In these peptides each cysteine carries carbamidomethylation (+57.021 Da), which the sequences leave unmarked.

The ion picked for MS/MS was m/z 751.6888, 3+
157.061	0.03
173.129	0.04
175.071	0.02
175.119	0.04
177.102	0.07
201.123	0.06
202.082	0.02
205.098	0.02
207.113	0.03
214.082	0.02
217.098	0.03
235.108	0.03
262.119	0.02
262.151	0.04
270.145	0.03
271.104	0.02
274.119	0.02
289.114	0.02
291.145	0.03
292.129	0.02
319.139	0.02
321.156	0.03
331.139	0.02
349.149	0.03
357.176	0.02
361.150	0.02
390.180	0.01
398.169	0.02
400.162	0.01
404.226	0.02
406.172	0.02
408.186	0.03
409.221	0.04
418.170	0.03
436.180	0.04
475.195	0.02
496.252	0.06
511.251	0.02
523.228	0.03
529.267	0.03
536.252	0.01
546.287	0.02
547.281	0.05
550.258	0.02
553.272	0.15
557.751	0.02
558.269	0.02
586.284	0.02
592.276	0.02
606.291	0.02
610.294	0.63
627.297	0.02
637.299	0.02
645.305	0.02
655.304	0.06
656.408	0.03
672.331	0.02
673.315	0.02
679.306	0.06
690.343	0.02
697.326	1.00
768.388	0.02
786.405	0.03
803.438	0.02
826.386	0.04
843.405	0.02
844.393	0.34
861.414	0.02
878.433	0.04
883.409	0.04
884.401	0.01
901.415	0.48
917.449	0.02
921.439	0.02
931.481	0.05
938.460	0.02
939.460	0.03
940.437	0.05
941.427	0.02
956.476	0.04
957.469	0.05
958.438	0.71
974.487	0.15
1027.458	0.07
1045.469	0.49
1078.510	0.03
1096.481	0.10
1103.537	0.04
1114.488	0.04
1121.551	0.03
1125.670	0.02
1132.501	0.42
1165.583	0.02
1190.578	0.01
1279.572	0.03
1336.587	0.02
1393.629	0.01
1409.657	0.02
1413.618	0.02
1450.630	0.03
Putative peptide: ISSSK[+43.0058]GSLGGGFSSGGFSGGSFSR
Probability: 0.90
Precursor error: -0.5 ppm
Bonds covered: 18 of 23
Measured neutral mass: 2252.045 Da
Stretches of unproven order: I1-S2, S3-K5, G6-S7
Interpreted peaks: y1 175.119; y2 262.151; y3 409.221; y4 496.252; y5 553.272; y6 610.294; y7 697.326; y8 844.393; y9 901.415; y10 958.438; y11 1045.469; y12 1132.501; y13 1279.572; y14 1336.587; y16 1450.630; b2 201.123; b5 546.287; b7 690.343; b11 974.487; b12 1121.551; b16 1409.657; y5-NH3 536.252; y6-H2O 592.276; y8-H2O 826.386; y9-H2O 883.409; y10-H2O 940.437; y11-H2O 1027.458; y12-H2O 1114.488; y12-H2O++ 557.751; b3-H2O 270.145; b4-H2O 357.176; b5-NH3 529.267; b6-NH3 586.284; b7-H2O 672.331; b7-NH3 673.315; b8-NH3 786.405; b11-H2O 956.476; b11-NH3 957.469; b12-H2O 1103.537; b13-H2O 1190.578; a2 173.129; SS-H2O internal 157.061; SS internal 175.071; GF-CO internal 177.102; SGG internal 202.082; GF internal 205.098; FS-CO internal 207.113; FS-H2O internal 217.098; FS internal 235.108; GGF internal 262.119; GFS-H2O internal 274.119; SSGG internal 289.114; GFS internal 292.129; GGGF internal 319.139; GGFS internal 349.149

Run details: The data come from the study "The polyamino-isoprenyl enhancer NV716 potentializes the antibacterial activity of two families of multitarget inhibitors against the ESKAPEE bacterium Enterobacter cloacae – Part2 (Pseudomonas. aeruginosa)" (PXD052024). Source organism: Pseudomonas aeruginosa BWHPSA046. The enzyme used for digestion was trypsin. Acquisition was done on Q Exactive Plus. Processing: isotope clusters collapsed and converted to charge 1; other peaks left as measured.